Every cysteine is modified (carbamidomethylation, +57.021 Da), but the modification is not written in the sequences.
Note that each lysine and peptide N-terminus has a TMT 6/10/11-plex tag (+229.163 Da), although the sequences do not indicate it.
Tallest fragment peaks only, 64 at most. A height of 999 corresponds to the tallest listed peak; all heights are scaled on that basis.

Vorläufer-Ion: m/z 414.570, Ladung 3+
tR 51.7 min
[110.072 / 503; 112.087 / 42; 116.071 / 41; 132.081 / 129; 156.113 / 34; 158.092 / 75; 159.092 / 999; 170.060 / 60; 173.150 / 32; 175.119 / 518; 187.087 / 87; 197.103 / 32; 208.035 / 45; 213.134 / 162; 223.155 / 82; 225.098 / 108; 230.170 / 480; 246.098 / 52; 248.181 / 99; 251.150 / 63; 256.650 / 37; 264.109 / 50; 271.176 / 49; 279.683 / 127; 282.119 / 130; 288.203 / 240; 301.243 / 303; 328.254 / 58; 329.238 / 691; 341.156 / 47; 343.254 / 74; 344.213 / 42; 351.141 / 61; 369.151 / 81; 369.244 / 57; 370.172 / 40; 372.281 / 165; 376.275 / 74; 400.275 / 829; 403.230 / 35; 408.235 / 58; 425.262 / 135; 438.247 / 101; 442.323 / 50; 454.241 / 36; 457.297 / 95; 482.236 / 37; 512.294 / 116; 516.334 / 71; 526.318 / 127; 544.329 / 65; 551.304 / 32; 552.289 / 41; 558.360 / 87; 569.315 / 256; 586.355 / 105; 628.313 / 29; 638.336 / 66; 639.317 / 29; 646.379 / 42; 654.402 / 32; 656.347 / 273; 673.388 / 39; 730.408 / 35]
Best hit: VAWSGSHIR [secure]
Chemical formula: C53[13C]4H89N16[15N]O14; Backbone bonds with an ion: 8 of 8; Organism: Mus musculus; Neutral mass: 1240.688 Da; Order not shown by the fragments: none
Ion assignments:
ion	m/z
y1	175.119
y2	288.203
y3	425.262
y3++	213.134
y4	512.294
y4++	256.650
y5	569.315
y6	656.347
b1	329.238
b2	400.275
b3	586.355
b4	673.388
b5	730.408
y1-NH3	158.092
y2-NH3	271.176
y3-NH3	408.235
y5-H2O	551.304
y5-NH3	552.289
y6-H2O	638.336
y6-NH3	639.317
a1	301.243
a2	372.281
a3	558.360
internal-SH-CO	197.103
internal-HI-CO	223.155
internal-SH	225.098
internal-HI	251.150
internal-GSH-H2O	264.109
internal-GSH	282.119
internal-SGSH	369.151
H immonium	110.072
R-NH3 immonium	112.087
W immonium	159.092
whole tag	230.170

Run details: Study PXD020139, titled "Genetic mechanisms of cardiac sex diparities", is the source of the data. Derived from Mus musculus. Sample details: material: heart; mixed conditions: sexes and strains or genotypes in one TMT set; fraction: 3. Enzyme used for proteolysis: trypsin. Instrument: Q Exactive HF (fragmentation by HCD).